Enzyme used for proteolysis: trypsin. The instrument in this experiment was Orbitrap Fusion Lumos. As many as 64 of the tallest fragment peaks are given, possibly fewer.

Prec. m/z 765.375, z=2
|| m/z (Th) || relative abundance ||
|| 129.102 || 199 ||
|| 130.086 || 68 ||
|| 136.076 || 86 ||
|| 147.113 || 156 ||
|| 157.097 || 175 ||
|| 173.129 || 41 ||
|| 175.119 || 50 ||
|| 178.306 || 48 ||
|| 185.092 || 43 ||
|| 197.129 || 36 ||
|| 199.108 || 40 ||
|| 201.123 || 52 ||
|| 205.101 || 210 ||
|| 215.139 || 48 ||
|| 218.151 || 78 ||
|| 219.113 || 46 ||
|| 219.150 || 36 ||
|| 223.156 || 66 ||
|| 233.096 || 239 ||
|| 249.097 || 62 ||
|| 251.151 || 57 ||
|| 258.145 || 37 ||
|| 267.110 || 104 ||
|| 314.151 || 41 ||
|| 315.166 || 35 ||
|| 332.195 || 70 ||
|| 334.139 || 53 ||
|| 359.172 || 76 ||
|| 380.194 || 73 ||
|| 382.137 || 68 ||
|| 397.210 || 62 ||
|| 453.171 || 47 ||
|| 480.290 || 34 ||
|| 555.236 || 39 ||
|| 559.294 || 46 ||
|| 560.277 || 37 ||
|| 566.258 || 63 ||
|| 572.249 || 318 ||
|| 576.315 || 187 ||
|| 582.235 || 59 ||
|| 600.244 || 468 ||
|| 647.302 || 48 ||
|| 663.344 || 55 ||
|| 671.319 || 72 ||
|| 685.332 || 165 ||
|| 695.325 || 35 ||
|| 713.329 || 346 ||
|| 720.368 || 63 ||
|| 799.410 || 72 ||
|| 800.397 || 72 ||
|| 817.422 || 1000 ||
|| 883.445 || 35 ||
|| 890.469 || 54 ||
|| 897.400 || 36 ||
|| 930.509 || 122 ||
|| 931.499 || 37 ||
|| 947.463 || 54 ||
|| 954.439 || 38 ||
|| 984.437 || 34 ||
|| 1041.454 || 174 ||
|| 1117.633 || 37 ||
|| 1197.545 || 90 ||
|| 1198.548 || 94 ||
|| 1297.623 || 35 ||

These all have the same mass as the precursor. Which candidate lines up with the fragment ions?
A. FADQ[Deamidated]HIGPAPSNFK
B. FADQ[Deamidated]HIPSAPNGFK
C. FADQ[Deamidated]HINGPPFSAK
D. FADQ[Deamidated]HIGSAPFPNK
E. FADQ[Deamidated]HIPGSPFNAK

Selected: E, FADQ[Deamidated]HIPGSPFNAK. Matches (b and y ions) = 8 for A, 9 for B, 8 for C, 7 for D and 14 for E.

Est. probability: 98%
Ions assigned:
817.422 → y8
600.244 → b5
713.329 → b6
572.249 → a5
129.102 → y1-H2O
576.315 → y5
157.097 → int SP-CO
685.332 → a6
147.113 → y1
930.509 → y9
267.110 → int Q[Deamidated]H
1198.548 → b11
218.151 → y2
359.172 → int PFN
380.194 → int Q[Deamidated]HI
799.410 → y8-H2O
800.397 → y8-NH3
332.195 → y3
130.086 → y1-NH3
382.137 → int DQ[Deamidated]H
223.156 → int HI-CO
720.368 → y7
582.235 → b5-H2O
251.151 → int HI
663.344 → y6
334.139 → b3
201.123 → y2-NH3
453.171 → int ADQ[Deamidated]H
219.113 → b2
559.294 → y5-NH3
185.092 → int SP
954.439 → b9
315.166 → y3-NH3
695.325 → b6-H2O